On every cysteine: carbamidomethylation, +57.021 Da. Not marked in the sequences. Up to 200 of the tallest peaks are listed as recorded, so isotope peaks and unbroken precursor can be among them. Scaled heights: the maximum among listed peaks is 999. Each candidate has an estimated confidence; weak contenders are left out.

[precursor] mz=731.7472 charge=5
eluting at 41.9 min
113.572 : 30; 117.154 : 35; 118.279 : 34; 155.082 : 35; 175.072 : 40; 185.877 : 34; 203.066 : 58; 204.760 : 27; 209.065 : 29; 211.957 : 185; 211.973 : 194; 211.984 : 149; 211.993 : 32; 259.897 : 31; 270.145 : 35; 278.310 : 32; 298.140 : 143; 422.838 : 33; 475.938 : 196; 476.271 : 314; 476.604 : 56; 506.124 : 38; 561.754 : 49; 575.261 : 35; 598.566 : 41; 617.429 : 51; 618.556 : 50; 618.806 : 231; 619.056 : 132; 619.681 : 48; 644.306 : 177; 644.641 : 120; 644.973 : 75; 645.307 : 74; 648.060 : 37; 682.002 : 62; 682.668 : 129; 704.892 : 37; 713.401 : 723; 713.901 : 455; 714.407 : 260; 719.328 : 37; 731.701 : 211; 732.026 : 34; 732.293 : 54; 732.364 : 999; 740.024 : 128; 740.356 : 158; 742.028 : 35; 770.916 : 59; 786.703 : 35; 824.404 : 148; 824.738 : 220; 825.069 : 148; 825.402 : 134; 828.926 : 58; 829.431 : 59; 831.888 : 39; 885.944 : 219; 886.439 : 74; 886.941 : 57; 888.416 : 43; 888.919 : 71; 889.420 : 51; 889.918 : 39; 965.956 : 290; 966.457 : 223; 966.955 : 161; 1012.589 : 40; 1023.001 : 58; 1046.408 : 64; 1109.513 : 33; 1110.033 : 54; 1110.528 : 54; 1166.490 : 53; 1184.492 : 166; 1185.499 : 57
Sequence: DSLQCQDHLSPGVSSLCDDDPGSNKPLSSNLRR (0.90)
Modifications: only the fixed ones | Calculated mass: 3653.6798 Da | Mass error: +5.4 ppm | Explained intensity: 58% | Cleavages seen: 8 of 32 | Protein: Zinc finger protein 827 (ZNF827, Q17R98) | Position in protein: 93-125 | Observed mass: 3653.700 Da
Matched peaks: [(155.082, "int PG"), (175.072, "a2"), (203.066, "b2"), (298.140, "b3-H2O"), (475.938, "y13+++"), (476.271, "y13+++ isotope"), (476.604, "y13+++ 2nd isotope"), (506.124, "int CDDD"), (644.306, "y17+++"), (644.641, "y17+++ isotope"), (644.973, "y17+++ 2nd isotope"), (645.307, "y17+++ 3rd isotope"), (682.002, "y18+++"), (704.892, "y13-NH3++"), (713.401, "y13++"), (713.901, "y13++ isotope"), (714.407, "y13++ 2nd isotope"), (719.328, "b13++"), (740.024, "y20+++"), (740.356, "y20+++ isotope"), (770.916, "y14++"), (824.404, "y23+++"), (824.738, "y23+++ isotope"), (825.069, "y23+++ 2nd isotope"), (825.402, "y23+++ 3rd isotope"), (885.944, "y16++"), (886.439, "y16++ isotope"), (886.941, "y16++ 2nd isotope"), (965.956, "y17++"), (966.457, "y17++ isotope"), (966.955, "y17++ 2nd isotope"), (1166.490, "b10-H2O"), (1184.492, "b10"), (1185.499, "b10 isotope")]

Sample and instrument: Organism of origin: Homo sapiens. enzyme=trypsin. These are HCD spectra.